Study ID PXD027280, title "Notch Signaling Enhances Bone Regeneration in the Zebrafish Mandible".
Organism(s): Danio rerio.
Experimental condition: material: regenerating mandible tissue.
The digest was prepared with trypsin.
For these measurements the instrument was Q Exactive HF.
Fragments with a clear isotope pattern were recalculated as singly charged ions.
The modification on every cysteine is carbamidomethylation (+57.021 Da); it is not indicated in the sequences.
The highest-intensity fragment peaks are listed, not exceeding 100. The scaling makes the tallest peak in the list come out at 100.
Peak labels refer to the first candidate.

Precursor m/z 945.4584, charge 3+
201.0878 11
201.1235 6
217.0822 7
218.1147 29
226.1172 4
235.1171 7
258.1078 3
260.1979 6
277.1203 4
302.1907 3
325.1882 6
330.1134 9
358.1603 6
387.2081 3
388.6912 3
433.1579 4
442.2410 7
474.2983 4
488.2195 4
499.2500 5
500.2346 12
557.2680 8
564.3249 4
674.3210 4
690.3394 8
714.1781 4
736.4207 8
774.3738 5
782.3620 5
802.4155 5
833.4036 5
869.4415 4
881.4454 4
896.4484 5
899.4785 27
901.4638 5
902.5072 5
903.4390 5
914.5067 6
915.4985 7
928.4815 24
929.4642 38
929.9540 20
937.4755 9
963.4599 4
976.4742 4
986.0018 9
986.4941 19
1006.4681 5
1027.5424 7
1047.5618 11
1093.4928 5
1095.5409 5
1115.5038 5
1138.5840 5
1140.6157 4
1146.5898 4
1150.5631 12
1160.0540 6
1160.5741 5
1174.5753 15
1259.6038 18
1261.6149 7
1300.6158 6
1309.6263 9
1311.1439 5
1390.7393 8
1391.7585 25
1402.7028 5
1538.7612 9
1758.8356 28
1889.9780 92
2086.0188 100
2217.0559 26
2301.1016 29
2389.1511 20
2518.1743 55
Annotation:
201.0878	y2-NH3
201.1235	int(SI)
218.1147	y2
442.2410	b4
499.2500	y5-H2O
500.2346	y5-NH3
557.2680	b5
881.4454	b8-H2O
929.4642	b17++
986.0018	b18++
986.4941	b9
1150.5631	b21-H2O++
1259.6038	b23++
1300.6158	b24-NH3++
1538.7612	b14
1758.8356	b16
2086.0188	b19
2217.0559	b20
2301.1016	b21-NH3
2389.1511	b22
2518.1743	b23
Possible identities:
* RAVDDLTQSTNSIHGYVLDMTAEVAQ 90%
PTMs: none; Chemical formula: C119H192N34O44S; Theoretical neutral mass: 2833.3552 Da; Share of listed intensity explained: 49%; Bond coverage: 12 of 25; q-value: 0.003; Protein's organism: Danio rerio; Measured neutral mass: 2833.353 Da; Cleavage: one end was not made by the enzyme